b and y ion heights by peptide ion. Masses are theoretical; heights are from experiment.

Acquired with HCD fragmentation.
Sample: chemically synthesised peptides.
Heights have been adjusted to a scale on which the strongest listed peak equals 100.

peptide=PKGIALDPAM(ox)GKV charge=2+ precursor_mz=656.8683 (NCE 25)
226.155 : 54 (b2+)
246.181 : 5 (y2+)
283.176 : 10 (b3+)
303.203 : 9 (y3+)
396.261 : 28 (b4+)
450.238 : 7 (y4+)
467.298 : 15 (b5+)
505.771 : 3 (b10++)
580.382 : 27 (b6+)
598.329 : 43 (b12++)
608.342 : 25 (y12++)
618.328 : 100 (y6+)
695.409 : 85 (b7+)
733.355 : 21 (y7+)
846.439 : 15 (y8+)
863.499 : 4 (b9+)
917.476 : 33 (y9+)
1010.534 : 8 (b10+)
1030.560 : 4 (y10+)
1067.555 : 2 (b11+)
1087.582 : 40 (y11+)
1215.677 : 2 (y12+)

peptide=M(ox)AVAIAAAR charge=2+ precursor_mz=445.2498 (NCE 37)
175.119 : 32 (y1+)
219.080 : 44 (b2+)
246.156 : 5 (y2+)
317.193 : 7 (y3+)
318.148 : 26 (b3+)
388.230 : 36 (y4+)
389.185 : 2 (b4+)
501.314 : 33 (y5+)
572.352 : 100 (y6+)
671.420 : 51 (y7+)
742.457 : 18 (y8+)

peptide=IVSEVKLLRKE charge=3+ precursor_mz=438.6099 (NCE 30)
148.060 : 9 (y1+)
213.160 : 12 (b2+)
276.155 : 3 (y2+)
393.763 : 7 (y6++)
432.257 : 4 (y3+)
443.298 : 15 (y7++)
507.819 : 4 (y8++)
545.341 : 11 (y4+)
551.335 : 100 (y9++)
600.869 : 58 (y10++)
658.425 : 17 (y5+)
769.482 : 1 (b7+)
786.520 : 14 (y6+)
885.588 : 6 (y7+)

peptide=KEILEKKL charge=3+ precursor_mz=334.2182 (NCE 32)
132.102 : 18 (y1+)
258.145 : 35 (b2+)
260.197 : 100 (y2+)
315.713 : 12 (y5++)
371.229 : 59 (b3+)
388.292 : 53 (y3+)
484.313 : 9 (b4+)
517.334 : 38 (y4+)
630.419 : 32 (y5+)
741.451 : 15 (b6+)

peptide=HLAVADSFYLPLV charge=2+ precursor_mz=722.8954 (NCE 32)
118.086 : 9 (y1+)
231.170 : 21 (y2+)
251.150 : 17 (b2+)
328.223 : 100 (y3+)
421.256 : 13 (b4+)
441.307 : 12 (y4+)
607.320 : 15 (b6+)
694.352 : 13 (b7+)
841.420 : 32 (b8+)
1004.484 : 43 (b9+)
1117.568 : 32 (b10+)

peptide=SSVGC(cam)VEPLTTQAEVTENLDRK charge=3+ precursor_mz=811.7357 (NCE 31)
147.113 : 4 (y1+)
175.071 : 13 (b2+)
274.140 : 4 (b3+)
303.214 : 12 (y2+)
331.161 : 7 (b4+)
418.241 : 3 (y3+)
438.233 : 1 (y7++)
491.192 : 3 (b5+)
531.325 : 2 (y4+)
590.260 : 3 (b6+)
645.368 : 7 (y5+)
651.836 : 1 (y11++)
702.360 : 7 (y12++)
719.303 : 4 (b7+)
752.884 : 12 (y13++)
774.410 : 5 (y6+)
809.426 : 5 (y14++)
857.952 : 100 (y15++)
875.458 : 18 (y7+)
922.473 : 34 (y16++)
972.008 : 22 (y17++)
974.527 : 11 (y8+)
1052.023 : 8 (y18++)
1080.534 : 32 (y19++)
1103.569 : 15 (y9+)
1130.068 : 2 (y20++)
1174.606 : 16 (y10+)
1302.665 : 8 (y11+)
1403.713 : 8 (y12+)
1504.760 : 8 (y13+)
1617.844 : 1 (y14+)
1714.897 : 8 (y15+)

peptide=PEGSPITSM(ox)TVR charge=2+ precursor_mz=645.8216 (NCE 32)
175.119 : 9 (y1+)
227.103 : 58 (b2+)
274.187 : 2 (y2+)
284.124 : 30 (b3+)
371.156 : 49 (b4+)
375.235 : 2 (y3+)
460.747 : 18 (y8++)
468.209 : 4 (b5+)
522.270 : 2 (y4+)
581.293 : 4 (b6+)
609.302 : 12 (y5+)
682.341 : 3 (b7+)
710.350 : 29 (y6+)
823.434 : 10 (y7+)
920.487 : 100 (y8+)
1007.519 : 9 (y9+)
1064.541 : 49 (y10+)
1193.583 : 19 (y11+)

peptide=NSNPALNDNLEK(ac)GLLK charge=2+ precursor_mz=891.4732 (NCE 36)
147.113 : 26 (y1+)
202.082 : 100 (b2+)
260.197 : 30 (y2+)
316.125 : 36 (b3+)
373.281 : 11 (y3+)
413.178 : 12 (b4+)
430.302 : 60 (y4+)
484.215 : 9 (b5+)
597.299 : 2 (b6+)
600.408 : 66 (y5+)
729.451 : 41 (y6+)
733.914 : 16 (y13++)
842.535 : 18 (y7+)
956.578 : 33 (y8+)
1071.604 : 30 (y9+)
1185.647 : 63 (y10+)
1298.731 : 38 (y11+)
1369.769 : 18 (y12+)
1466.821 : 32 (y13+)